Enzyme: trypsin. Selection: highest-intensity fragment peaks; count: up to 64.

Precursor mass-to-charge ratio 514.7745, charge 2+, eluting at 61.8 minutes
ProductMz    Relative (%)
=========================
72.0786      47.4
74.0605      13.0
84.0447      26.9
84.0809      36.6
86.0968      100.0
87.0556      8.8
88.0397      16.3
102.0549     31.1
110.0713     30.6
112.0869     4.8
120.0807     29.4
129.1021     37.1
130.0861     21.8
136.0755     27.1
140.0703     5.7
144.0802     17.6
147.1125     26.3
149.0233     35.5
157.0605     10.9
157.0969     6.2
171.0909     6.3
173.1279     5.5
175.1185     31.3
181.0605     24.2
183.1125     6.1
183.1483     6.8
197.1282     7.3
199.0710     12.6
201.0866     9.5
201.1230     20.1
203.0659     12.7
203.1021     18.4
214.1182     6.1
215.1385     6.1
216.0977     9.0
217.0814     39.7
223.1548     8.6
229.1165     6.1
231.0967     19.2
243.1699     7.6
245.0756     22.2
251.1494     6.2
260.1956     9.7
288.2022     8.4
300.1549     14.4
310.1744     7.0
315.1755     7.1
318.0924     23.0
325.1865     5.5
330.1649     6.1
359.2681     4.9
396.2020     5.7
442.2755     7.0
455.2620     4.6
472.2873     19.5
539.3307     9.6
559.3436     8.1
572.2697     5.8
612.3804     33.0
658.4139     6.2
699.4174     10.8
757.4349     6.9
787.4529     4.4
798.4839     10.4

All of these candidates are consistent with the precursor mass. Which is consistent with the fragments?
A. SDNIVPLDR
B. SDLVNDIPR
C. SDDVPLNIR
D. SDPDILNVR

C

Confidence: 99%
Fragment ions: [(175.1185, "y1"), (288.2022, "y2"), (612.3804, "y5"), (203.0659, "b2"), (318.0924, "b3"), (325.1865, "internal PLN"), (72.0786, "V immonium"), (86.0968, "L/I immonium"), (87.0556, "N immonium"), (88.0397, "D immonium"), (112.0869, "R-NH3 immonium")]
Probably co-isolated: TEVNIPISR (2+, m/z 514.79): b2 231.0967, b3 330.1649, y4 472.2873, y6 699.4174, y7 798.4839